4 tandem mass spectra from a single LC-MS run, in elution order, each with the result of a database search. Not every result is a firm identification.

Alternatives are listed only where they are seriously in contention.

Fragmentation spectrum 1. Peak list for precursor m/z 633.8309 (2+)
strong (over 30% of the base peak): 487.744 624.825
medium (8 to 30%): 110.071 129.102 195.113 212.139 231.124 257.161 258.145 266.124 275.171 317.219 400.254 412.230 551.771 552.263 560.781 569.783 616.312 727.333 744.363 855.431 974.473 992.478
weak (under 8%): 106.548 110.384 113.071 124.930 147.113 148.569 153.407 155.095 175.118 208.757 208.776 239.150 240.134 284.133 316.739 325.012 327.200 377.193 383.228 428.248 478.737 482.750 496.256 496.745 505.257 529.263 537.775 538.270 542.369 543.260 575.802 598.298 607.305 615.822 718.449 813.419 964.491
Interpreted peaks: y1 +K = 147.113, y2 +Q = 275.171, y3 +H = 412.230, b5 = 598.298, b6 +E = 727.333, b7 +K = 855.431, b8 +H = 992.478, b8++ = 496.745, b9++ +Q = 560.781, y1-H2O = 129.102, y2-H2O = 257.161, y2-NH3 = 258.145, b8-H2O = 974.473, b8-H2O++ = 487.744, b9-H2O++ = 551.771, b9-NH3++ = 552.263, a8 = 964.491, prec-H2O++ = 624.825, internal-HQ = 266.124, H immonium = 110.071
Sequences that fit:
#1 [Acetyl]-AQAREEKHQK: fairly high
Elemental formula: C52H87N19O18
Mass error: -0.3 ppm

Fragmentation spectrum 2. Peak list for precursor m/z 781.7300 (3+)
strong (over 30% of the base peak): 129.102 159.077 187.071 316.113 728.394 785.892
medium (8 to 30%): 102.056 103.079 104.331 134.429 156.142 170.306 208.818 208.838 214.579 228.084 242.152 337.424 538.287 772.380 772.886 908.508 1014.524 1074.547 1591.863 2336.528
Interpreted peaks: y9 = 1074.547, y14++ = 785.892, b2 +DA = 187.071, b3 +E = 316.113, b7 = 772.380, y1-H2O = 129.102, a2 = 159.077, E immonium = 102.056
Sequences that fit:
#1 DAELQSKPQDGVSNNNEIQKK picked at isotope +1: low

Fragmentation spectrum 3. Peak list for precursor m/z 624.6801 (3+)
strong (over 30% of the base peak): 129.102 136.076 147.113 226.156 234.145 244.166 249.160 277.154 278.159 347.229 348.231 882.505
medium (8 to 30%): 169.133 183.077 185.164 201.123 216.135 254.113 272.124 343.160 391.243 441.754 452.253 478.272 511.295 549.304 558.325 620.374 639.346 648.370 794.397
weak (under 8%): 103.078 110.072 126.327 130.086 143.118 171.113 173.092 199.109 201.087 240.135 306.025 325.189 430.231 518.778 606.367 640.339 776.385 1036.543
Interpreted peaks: y1 +K = 147.113, y2 +P = 244.166, y4 +GE = 430.231, y5 +K = 558.325, y8 +PVQ = 882.505, y8++ = 441.754, b2 +[Acetyl]-AS = 201.087, b3 +A = 272.124, b4 +A = 343.160, b8 = 794.397, y1-H2O = 129.102, y1-NH3 = 130.086, y2-H2O = 226.156, b2-H2O = 183.077, b3-H2O = 254.113, b8-H2O = 776.385, a2 = 173.092, internal-AAP = 240.135, internal-PVQ = 325.189, internal-PKPE = 452.253, internal-PKPEP = 549.304, internal-PVQKGE = 639.346, internal-PKPEPV = 648.370
Sequences that fit:
#1 [Acetyl]-ASAAPKPEPVPVQKGEPK: medium

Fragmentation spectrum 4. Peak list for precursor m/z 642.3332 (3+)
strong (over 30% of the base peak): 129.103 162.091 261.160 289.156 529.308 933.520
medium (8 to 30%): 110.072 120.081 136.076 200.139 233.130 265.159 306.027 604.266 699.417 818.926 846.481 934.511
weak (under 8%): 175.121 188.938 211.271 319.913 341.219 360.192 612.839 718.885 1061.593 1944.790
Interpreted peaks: y1 +R = 175.121, y5 = 529.308, y5++ = 265.159, y7 +GL = 699.417, y8 +F = 846.481, y9 +S = 933.520, y10 +K = 1061.593, y11++ +Y = 612.839, y13++ +DP = 718.885, y15++ +AE = 818.926, b2 +[Delta:H(2)C(2)]-VY = 289.156, b3 +A = 360.192, b5 +ED = 604.266, a2 = 261.160, F immonium = 120.081, Y immonium = 136.076
Sequences that fit:
#1 [Delta:H(2)C(2)]-VYAEDPYKSFGLPSIGR: fairly high
Mass error: +2.4 ppm

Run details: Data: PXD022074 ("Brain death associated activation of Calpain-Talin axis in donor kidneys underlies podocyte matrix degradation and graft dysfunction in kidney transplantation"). Taxonomy: Homo sapiens. Conditions of this sample: run type: fraction series; material: kidney cortex biopsy, pooled; fraction: gel slice 10. Digest: trypsin. Instrument for these spectra: Q Exactive HF.